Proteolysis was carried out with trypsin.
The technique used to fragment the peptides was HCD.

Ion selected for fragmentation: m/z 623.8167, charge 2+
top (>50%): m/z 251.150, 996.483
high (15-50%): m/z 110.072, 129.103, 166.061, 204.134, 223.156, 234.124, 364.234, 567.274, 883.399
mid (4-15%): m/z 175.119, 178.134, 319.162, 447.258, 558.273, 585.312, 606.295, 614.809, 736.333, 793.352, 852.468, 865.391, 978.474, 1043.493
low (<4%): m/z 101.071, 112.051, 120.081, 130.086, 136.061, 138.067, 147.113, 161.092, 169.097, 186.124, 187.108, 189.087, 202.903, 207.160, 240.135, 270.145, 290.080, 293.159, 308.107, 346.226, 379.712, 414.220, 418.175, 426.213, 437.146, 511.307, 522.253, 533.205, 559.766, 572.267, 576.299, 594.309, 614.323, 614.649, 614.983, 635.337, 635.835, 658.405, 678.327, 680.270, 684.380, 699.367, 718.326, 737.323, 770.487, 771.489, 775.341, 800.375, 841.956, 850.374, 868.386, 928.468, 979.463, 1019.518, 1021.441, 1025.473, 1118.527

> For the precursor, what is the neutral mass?
1245.619 Da, which is the difference m/z − 1.00728 multiplied by 2.

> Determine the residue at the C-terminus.
Lysine (K).

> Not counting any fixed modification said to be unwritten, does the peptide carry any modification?
Yes, as follows: carbamidomethylation on C5.

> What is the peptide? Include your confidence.
LHLFC[Carbamidomethyl]EKDGK 0.99

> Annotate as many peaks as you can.
mz,ion
110.072,imm H
120.081,imm F
129.103,y1-H2O
130.086,y1-NH3
147.113,y1
186.124,y2-H2O
187.108,y2-NH3
204.134,y2
223.156,a2
251.150,b2
290.080,internal-C[Carbamidomethyl]E
308.107,internal-FC[Carbamidomethyl]
319.162,y3
346.226,b3-H2O
364.234,b3
418.175,internal-C[Carbamidomethyl]EK
437.146,internal-FC[Carbamidomethyl]E
447.258,y4
511.307,b4
522.253,b8++
533.205,internal-C[Carbamidomethyl]EKD
558.273,y9-H2O++
567.274,y9++
576.299,y5
614.809,p-H2O++
718.326,y6-H2O
736.333,y6
800.375,b6
865.391,y7-H2O
883.399,y7
928.468,b7
978.474,y8-H2O
979.463,y8-NH3
996.483,y8
1043.493,b8

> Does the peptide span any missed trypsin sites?
The missed-cleavage count is 1, with no cut after K7.

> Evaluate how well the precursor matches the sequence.
The calculated value is m/z 623.8161, and the resulting error is +1.0 ppm.

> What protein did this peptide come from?
E3 ubiquitin-protein ligase TRIM21 (TRIM21, P19474), residues 99 to 108.

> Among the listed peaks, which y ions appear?
y1, y2, y3, y4, y5, y6, y7, y8 and y9.